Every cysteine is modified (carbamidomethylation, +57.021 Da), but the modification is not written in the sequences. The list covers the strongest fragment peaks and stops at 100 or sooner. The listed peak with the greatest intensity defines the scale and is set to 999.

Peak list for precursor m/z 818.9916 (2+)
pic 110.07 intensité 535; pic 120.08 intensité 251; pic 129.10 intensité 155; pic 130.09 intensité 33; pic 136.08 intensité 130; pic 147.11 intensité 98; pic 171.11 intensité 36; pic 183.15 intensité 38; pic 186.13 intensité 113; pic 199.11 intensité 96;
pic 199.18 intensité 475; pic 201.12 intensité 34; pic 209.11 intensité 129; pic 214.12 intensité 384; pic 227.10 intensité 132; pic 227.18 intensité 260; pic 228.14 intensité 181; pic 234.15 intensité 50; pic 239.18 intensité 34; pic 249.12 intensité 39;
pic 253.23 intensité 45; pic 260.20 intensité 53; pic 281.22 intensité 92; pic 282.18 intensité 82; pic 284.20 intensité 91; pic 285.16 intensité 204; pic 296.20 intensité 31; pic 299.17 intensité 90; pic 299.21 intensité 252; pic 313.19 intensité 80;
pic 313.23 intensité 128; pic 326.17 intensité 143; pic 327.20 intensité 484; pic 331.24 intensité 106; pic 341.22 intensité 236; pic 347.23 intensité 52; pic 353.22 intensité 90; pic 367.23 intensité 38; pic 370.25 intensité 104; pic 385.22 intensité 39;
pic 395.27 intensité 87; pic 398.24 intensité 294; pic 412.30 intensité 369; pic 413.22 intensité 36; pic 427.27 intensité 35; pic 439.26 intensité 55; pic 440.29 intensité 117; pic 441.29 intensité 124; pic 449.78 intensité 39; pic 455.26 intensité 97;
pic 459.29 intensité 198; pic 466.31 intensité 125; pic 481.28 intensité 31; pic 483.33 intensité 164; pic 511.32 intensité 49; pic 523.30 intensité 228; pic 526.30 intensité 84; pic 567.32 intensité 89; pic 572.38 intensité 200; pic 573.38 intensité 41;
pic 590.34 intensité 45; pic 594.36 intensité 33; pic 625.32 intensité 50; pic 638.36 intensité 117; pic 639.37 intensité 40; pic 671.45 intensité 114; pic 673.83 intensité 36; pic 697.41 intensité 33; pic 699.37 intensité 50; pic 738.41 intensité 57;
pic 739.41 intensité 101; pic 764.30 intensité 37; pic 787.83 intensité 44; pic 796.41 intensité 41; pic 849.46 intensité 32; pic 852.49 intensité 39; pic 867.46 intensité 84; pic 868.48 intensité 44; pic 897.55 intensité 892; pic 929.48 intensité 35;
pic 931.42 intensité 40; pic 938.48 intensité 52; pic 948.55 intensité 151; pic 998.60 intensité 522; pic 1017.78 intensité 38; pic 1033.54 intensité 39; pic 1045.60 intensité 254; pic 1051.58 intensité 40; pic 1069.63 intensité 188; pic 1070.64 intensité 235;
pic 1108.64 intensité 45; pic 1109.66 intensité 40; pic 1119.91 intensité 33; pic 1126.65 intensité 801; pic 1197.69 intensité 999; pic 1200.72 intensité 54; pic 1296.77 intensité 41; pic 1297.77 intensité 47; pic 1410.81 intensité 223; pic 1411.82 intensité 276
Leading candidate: LLGGVAGATPEVLQALK, secure
Modified residues: none; Error: +7.7 ppm; Species: Homo sapiens; Neutral mass: 1635.969 Da
Assigned peaks: 147.11: y1 | 260.20: y2 | 331.24: y3 | 459.29: y4 | 572.38: y5 | 671.45: y6 | 897.55: y8 | 998.60: y9 | 1069.63: y10 | 1126.65: y11 | 1197.69: y12 | 1296.77: y13 | 1410.81: y15 | 227.18: b2 | 284.20: b3 | 341.22: b4 | 440.29: b5 | 511.32: b6 | 129.10: y1-H2O | 130.09: y1-NH3 | 313.23: y3-H2O | 441.29: y4-H2O | 1108.64: y11-H2O | 590.34: y12-H2O^2 | 199.18: a2 | 412.30: a5 | 483.33: a6 | 171.11: internal-LG | 199.11: internal-TP | 214.12: internal-GGV | 227.10: internal-PE | 228.14: internal-LGG | 285.16: internal-GGVA | 299.17: internal-VAGA | 313.19: internal-LQA | 326.17: internal-PEV | 327.20: internal-LGGV | 439.26: internal-PEVL | 567.32: internal-PEVLQ | 638.36: internal-PEVLQA | 1070.64: y10 isotope | 1297.77: y13 isotope | 1411.82: y15 isotope

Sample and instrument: The sample is from Homo sapiens. Fragmentation method: HCD.